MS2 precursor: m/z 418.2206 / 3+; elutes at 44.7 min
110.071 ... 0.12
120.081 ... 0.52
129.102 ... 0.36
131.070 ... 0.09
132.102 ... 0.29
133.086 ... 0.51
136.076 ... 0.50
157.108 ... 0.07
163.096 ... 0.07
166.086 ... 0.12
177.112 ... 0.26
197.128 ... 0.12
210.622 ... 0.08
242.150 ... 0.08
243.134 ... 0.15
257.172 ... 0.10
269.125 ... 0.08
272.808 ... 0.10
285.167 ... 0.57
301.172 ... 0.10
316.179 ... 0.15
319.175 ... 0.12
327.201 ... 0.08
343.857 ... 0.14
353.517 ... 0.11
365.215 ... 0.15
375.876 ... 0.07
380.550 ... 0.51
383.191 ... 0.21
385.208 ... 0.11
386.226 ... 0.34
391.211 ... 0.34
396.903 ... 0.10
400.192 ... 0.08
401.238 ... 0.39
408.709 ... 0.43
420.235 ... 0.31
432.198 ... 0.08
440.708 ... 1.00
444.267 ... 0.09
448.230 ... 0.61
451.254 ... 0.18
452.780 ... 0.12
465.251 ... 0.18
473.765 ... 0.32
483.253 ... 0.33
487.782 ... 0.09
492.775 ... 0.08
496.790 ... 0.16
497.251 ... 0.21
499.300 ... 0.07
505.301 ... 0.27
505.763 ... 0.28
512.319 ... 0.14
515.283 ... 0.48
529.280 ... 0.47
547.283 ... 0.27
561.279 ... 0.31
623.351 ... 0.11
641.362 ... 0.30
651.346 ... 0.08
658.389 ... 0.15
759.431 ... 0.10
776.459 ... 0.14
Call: RQYM(+15.99)ERLQL, probability 99%
PTMs: oxidation on M4
Elemental formula: C53H89N17O16S
Cleavages seen: 6 of 8
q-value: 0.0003
Protein's organism: Homo sapiens
Measured neutral mass: 1251.640 Da
What each peak is: 132.102 is y1; 658.389 is y5; 285.167 is b2; 448.230 is b3; 440.708 is b6^2; 497.251 is b7^2; 561.279 is b8^2; 242.150 is y2-H2O; 243.134 is y2-NH3; 512.319 is y4-NH3; 641.362 is y5-NH3; 432.198 is b6-NH3^2; 257.172 is a2; 420.235 is a3; 136.076 is immonium Y

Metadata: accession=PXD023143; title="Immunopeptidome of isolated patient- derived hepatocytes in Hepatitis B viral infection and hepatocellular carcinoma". The sample was prepared from Homo sapiens. Recorded for this sample: extract: HLA-I bound peptides (immunoprecipitation). The workflow contained no protease digestion step. MS/MS on Orbitrap Fusion Lumos, fragmentation by HCD.